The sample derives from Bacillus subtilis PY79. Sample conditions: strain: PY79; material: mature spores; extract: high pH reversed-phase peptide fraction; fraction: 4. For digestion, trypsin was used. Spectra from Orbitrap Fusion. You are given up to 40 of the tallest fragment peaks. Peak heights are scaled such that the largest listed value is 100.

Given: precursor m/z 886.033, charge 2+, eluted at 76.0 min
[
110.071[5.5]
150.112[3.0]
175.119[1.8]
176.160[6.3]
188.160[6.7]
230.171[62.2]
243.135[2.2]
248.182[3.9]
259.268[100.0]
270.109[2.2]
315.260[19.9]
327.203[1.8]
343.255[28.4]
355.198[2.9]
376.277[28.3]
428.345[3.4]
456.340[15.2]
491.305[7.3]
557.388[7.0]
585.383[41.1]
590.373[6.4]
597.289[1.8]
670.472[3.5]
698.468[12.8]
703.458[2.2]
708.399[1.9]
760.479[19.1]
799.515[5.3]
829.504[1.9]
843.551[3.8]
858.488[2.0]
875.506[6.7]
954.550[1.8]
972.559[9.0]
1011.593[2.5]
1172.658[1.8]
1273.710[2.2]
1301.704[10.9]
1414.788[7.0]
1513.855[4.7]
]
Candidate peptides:
1) [TMT6plex]-IIEITPN[Deamidated]GIVDK[TMT6plex] (confidence 99%)
Modifications: a TMT 6/10/11-plex tag on the N-terminus, deamidation on N7 and a TMT 6/10/11-plex tag on K12 | Calculated mass: 1770.0544 Da | Intensity explained: 64% | Cleavages seen: 11 of 11 | Observed mass: 1770.051 Da
Interpreted peaks: 376.277 y1 | 491.305 y2 | 590.373 y3 | 703.458 y4 | 760.479 y5 | 875.506 y6 | 972.559 y7 | 343.255 b1 | 456.340 b2 | 585.383 b3 | 698.468 b4 | 799.515 b5 | 1011.593 b7 | 858.488 y6-NH3 | 954.550 y7-H2O | 315.260 a1 | 428.345 a2 | 557.388 a3 | 670.472 a4 | 243.135 int IE | 270.109 int PN[Deamidated]G | 597.289 int PN[Deamidated]GIVD | 230.171 whole tag